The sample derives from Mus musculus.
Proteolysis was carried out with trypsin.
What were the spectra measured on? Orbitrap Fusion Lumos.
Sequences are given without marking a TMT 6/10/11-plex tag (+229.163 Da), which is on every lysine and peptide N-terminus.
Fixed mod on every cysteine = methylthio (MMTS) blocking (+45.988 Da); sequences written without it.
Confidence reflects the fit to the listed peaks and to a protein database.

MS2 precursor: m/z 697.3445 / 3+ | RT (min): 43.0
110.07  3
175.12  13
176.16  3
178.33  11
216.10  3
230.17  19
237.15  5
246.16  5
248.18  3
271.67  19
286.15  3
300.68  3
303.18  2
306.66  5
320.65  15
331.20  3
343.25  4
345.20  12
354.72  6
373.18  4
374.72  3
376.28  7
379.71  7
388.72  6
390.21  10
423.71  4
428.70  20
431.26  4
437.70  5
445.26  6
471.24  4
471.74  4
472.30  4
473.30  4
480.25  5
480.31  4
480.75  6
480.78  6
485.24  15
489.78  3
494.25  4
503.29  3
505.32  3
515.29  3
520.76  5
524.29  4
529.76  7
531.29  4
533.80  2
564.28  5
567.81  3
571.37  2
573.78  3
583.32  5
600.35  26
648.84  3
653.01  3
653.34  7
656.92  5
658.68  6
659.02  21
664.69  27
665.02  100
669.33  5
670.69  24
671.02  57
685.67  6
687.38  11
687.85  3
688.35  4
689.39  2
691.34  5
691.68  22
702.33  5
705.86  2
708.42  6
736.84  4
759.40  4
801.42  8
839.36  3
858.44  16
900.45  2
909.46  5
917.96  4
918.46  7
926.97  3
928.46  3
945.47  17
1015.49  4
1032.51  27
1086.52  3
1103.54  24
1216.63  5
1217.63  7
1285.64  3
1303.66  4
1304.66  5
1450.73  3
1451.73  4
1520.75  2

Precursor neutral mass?
Applying (m/z − 1.00728) × 3 yields 2089.012 Da.

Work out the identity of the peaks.
175.12 [y1 +R]; 303.18 [y2 +Q]; 390.21 [y3 +S]; 503.29 [y4 +I]; 600.35 [y5 +P]; 300.68 [y5++]; 687.38 [y6 +S]; 801.42 [y7 +N]; 858.44 [y8 +G]; 945.47 [y9 +S]; 1032.51 [y10 +S]; 1103.54 [y11 +A]; 1216.63 [y12 +L]; 1303.66 [y13 +S]; 1450.73 [y14 +F]; 473.30 [b2 +SR]; 237.15 [b2++]; 320.65 [b3++ +S(+79.97)]; 437.70 [b5++ +FS]; 494.25 [b6++ +L]; 529.76 [b7++ +A]; 702.33 [b11++]; 286.15 [y2-NH3]; 373.18 [y3-NH3]; 583.32 [y5-NH3]; 1086.52 [y11-NH3]; 1285.64 [y13-H2O]; 271.67 [b3-H3PO4++]; 689.39 [b4-H3PO4]; 345.20 [b4-H3PO4++]; 388.72 [b5-H3PO4++]; 428.70 [b5-H2O++]; 445.26 [b6-H3PO4++]; 485.24 [b6-H2O++]; 480.78 [b7-H3PO4++]; 520.76 [b7-H2O++]; 524.29 [b8-H3PO4++]; 564.28 [b8-H2O++]; 567.81 [b9-H3PO4++]; 653.34 [b11-H3PO4++]; 736.84 [b12-H2O++]; 664.69 [precursor-H3PO4+++]; 691.34 [precursor-H2O+++]; 691.68 [precursor-NH3+++]; 216.10 [int(SQ)]; 230.17 [tag ion]; 1217.63 [y12 M+1]; 1304.66 [y13 M+1]; 1451.73 [y14 M+1]

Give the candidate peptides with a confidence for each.
SRS(+79.97)FSLASSGNSPISQR
Posterior probability: 95%

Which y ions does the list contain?
y1, y2, y3, y4, y5, y6, y7, y8, y9, y10, y11, y12, y13 and y14.

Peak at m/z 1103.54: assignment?
The annotation at m/z 1103.54 is y11, which stands for the last 11 residues (ASSGNSPISQR), charge 1+.

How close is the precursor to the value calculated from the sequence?
The calculated m/z equals 697.3458; accordingly, the error equals -1.9 ppm.

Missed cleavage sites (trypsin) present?
n = 1; after R2.